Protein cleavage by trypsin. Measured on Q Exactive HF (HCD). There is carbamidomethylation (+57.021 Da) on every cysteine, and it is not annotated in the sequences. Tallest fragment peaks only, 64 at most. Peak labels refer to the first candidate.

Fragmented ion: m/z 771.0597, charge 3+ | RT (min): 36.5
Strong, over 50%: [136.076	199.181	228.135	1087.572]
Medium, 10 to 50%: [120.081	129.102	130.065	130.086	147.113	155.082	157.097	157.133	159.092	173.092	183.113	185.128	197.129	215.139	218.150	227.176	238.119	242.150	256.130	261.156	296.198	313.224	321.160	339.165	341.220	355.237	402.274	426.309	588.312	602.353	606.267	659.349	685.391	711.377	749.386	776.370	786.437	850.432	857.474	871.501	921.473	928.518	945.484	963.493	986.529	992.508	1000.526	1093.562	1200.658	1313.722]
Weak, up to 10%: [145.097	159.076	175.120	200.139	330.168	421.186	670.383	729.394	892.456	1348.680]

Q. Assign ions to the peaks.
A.
147.113,y1+ +K
218.150,y2+ +A
402.274,y4+ +AI
602.353,y6+ +AE
749.386,y7+ +M(+15.99)
850.432,y8+ +T
921.473,y9+ +A
992.508,y10+ +A
1093.562,y11+ +T
1348.680,y14+ +PGT
227.176,b2+ +LL
729.394,b7+
892.456,b8+ +Y
963.493,b9+ +A
129.102,y1-H2O+
130.086,y1-NH3+
200.139,y2-H2O+
313.224,y3-H2O+
685.391,y7-CH4SO+
786.437,y8-CH4SO+
857.474,y9-CH4SO+
711.377,b7-H2O+
945.484,b9-H2O+
199.181,a2+
238.119,internal PGT-H2O
256.130,internal PGT
421.186,internal AWY
136.076,imm Y
159.092,imm W

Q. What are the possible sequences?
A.
#1 LLGTSAWYAPGTTAATM(+15.99)AEAIAK [0.99]
Apparently also in the isolation window: VGALLTDVLANNVNK [z=2] - b2+ 157.097, b3+ 228.135, y2+ 261.156, b4+ 341.220, y5+ 588.312, y6+ 659.349, b7+ 670.383, y8+ 871.501, y9+ 986.529, y10+ 1087.572, y11+ 1200.658